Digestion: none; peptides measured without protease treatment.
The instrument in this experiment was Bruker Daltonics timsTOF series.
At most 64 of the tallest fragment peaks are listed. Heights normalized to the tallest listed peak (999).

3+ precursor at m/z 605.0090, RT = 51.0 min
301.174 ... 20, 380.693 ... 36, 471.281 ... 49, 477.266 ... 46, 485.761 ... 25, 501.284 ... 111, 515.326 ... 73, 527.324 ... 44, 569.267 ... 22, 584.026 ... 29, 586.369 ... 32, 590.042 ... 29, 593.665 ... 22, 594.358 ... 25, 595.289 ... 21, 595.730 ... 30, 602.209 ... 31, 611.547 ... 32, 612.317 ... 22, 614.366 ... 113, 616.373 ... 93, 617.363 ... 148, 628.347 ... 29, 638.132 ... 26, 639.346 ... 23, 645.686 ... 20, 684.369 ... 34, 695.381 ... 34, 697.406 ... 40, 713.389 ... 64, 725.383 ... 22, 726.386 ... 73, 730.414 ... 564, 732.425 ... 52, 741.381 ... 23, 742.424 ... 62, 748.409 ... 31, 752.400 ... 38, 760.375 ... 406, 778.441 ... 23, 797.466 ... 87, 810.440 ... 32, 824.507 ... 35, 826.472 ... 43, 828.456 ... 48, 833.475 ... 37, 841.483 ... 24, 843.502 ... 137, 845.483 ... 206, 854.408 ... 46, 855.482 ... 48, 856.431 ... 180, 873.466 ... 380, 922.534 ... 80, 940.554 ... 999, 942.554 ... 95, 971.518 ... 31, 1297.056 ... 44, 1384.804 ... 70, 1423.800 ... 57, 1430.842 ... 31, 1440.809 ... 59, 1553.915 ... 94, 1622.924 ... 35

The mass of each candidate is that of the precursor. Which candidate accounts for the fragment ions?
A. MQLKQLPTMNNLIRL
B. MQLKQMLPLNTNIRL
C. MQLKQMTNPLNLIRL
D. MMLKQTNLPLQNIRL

The answer is MQLKQMLPLNTNIRL, option B. Matching b and y ions: 7 for A, 13 for B, 7 for C and 2 for D.

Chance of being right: 99%
Peaks accounted for: 380.693 b6^2 | 485.761 b8^2 | 501.284 b4 | 515.326 y4 | 527.324 y9^2 | 612.317 b5-NH3 | 616.373 y5 | 713.389 y6-NH3 | 730.414 y6 | 760.375 b6 | 826.472 y7-NH3 | 843.502 y7 | 856.431 b7-NH3 | 873.466 b7 | 922.534 y8-H2O | 940.554 y8 | 1423.800 y12-NH3 | 1440.809 y12 | 1553.915 y13